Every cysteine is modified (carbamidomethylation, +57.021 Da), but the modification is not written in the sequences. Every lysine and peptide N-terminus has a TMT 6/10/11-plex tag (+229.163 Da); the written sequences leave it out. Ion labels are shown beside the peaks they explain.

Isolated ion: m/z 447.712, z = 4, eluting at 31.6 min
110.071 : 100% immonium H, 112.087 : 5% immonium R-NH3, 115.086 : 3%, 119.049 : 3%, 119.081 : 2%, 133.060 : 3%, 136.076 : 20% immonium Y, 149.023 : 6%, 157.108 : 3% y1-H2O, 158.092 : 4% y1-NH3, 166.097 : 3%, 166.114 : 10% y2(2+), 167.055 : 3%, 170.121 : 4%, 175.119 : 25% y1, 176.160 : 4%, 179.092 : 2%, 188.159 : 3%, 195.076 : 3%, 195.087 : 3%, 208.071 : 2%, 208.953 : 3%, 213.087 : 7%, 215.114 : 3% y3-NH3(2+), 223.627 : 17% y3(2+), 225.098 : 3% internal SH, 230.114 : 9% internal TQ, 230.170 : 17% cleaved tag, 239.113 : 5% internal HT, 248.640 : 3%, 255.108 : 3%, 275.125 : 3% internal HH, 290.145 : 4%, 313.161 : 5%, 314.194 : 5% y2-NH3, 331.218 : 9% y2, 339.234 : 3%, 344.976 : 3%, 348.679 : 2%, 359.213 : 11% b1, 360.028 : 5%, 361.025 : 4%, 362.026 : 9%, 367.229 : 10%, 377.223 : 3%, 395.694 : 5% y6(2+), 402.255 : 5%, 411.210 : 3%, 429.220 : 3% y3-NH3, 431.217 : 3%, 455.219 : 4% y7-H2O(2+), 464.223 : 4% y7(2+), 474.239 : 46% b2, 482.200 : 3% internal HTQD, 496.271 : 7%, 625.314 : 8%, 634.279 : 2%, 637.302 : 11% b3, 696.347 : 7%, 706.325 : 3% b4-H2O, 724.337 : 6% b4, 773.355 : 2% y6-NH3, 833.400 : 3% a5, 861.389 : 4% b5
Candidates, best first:
1. EN[+0.9840]YSHHTQDDRR, 99%
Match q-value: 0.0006 | Protein: TATA-binding protein-associated factor 2N (TAF15, Q92804) | Location: 154-165 | Taxon: Homo sapiens | Precursor neutral mass: 1786.819 Da

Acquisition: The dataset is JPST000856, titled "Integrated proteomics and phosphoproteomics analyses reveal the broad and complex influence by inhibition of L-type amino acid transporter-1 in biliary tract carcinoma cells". The sample material stems from Homo sapiens. Conditions of this sample: strain: KKU-213; material: biliary tract cancer cells; extract: whole proteome. Proteins were proteolysed with trypsin. The mass spectrometer used for acquisition was Q Exactive.